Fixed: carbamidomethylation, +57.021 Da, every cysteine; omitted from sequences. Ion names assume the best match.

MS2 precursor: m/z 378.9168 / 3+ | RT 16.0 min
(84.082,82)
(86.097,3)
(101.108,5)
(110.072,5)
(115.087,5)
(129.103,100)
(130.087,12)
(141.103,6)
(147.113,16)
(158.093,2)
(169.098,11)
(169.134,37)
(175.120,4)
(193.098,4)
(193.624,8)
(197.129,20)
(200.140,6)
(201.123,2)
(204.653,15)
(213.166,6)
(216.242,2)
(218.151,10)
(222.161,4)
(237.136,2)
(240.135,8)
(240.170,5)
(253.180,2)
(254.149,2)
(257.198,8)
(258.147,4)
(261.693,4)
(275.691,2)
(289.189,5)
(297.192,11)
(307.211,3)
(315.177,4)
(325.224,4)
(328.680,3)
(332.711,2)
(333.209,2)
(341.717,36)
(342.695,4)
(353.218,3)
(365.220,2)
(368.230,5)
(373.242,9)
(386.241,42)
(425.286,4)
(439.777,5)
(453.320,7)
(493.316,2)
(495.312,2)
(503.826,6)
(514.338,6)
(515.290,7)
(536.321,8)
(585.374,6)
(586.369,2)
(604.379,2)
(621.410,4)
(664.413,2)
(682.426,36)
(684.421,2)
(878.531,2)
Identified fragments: imm. K-NH3 at 84.082, a1 at 101.108, b2++ at 129.103, y1-NH3 at 130.087, int(PA-CO) at 141.103, y1 at 147.113, int(PA) at 169.098, int(PV-CO) at 169.134, y4++ at 193.624, int(PV) at 197.129, y2-H2O at 200.140, y2-NH3 at 201.123, y2 at 218.151, int(PAA) at 240.135, b2-NH3 at 240.170, b2 at 257.198, b5++ at 275.691, y3 at 289.189, int(PAK) at 297.192, int(KPV) at 325.224, y7++ at 341.717, int(PVPA) at 365.220, y4-H2O at 368.230, precursor-NH3+++ at 373.242, y4 at 386.241, y9++ at 439.777, b4 at 453.320, int(PVPAK) at 493.316, y10-NH3++ at 495.312, y10++ at 503.826, y5 at 514.338, int(PAKPAA) at 536.321, y6 at 585.374, b6-NH3 at 604.379, b6 at 621.410, y7 at 682.426
Peptide call: KKPVPAKPAAK (confidence 99%)
Formula: C53H95N15O12; Calculated mass: 1133.7285 Da; Precursor mass error: +0.1 ppm; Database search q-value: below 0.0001

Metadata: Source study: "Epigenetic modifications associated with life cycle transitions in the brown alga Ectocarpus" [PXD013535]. The specimen is from Ectocarpus siliculosus. Sample details: strain: Ec32; material: histones from isolated nuclei; extract: acid-extracted histones, SDS-PAGE gel band, protease digest. Digested with trypsin. Instrument: Q Exactive HF-X; fragmentation: HCD.